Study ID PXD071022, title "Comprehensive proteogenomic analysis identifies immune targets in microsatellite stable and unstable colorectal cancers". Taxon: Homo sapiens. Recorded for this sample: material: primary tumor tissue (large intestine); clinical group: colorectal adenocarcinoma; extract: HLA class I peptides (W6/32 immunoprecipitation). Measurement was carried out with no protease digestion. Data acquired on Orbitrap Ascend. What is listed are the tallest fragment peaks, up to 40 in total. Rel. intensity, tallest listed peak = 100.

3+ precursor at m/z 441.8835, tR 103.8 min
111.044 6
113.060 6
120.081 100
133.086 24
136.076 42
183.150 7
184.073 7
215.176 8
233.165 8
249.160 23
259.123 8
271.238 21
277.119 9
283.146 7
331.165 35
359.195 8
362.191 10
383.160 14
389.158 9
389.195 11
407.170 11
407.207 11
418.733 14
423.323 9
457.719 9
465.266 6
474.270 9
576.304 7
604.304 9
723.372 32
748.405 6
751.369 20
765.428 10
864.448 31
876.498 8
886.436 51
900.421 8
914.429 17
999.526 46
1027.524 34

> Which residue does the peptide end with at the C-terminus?
It is phenylalanine (F).

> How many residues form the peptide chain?
Residue count: 9.

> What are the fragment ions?
120.081 = imm. F, 136.076 = imm. Y, 249.160 = a2, 359.195 = b5(2+), 604.304 = internal YFHR, 864.448 = b6, 900.421 = y6, 999.526 = a7, 1027.524 = b7

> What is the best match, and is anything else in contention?
IYFHRFYMF
Confidence in the match: 0.98

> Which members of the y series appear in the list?
y6.